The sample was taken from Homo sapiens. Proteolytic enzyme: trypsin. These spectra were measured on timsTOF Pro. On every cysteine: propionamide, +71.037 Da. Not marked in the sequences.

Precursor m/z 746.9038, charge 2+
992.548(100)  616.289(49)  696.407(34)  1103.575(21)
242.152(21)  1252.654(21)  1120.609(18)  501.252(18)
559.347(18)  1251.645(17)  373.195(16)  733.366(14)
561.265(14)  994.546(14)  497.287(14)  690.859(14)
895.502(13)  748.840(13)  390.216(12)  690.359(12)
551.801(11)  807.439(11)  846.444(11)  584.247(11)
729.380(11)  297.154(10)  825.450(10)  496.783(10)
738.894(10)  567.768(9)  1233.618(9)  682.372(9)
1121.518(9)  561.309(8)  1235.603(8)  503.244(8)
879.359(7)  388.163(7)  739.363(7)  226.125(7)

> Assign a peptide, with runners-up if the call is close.
LQMQPAQHGEIIK 0.99

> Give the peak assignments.
y5+ 559.35, y6+ +H 696.41, y8+ +AQ 895.50, y9+ +P 992.55, y9++ 496.78, y10+ +Q 1120.61, y11+ +M 1251.65, y12++ +Q 690.36, b2+ +LQ 242.15, b3+ +M 373.20, b4+ +Q 501.25, b11+ 1233.62, y7-NH3+ 807.44, y10-NH3+ 1103.58, y10-H2O++ 551.80, int QPA 297.15, y12++ 13C 690.86, y11+ 13C 1252.65

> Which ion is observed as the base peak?
m/z 992.548 represents y9+, namely the last 9 residues (PAQHGEIIK), charge 1+.

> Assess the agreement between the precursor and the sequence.
The calculated m/z equals 746.9007; accordingly, the error equals +4.2 ppm.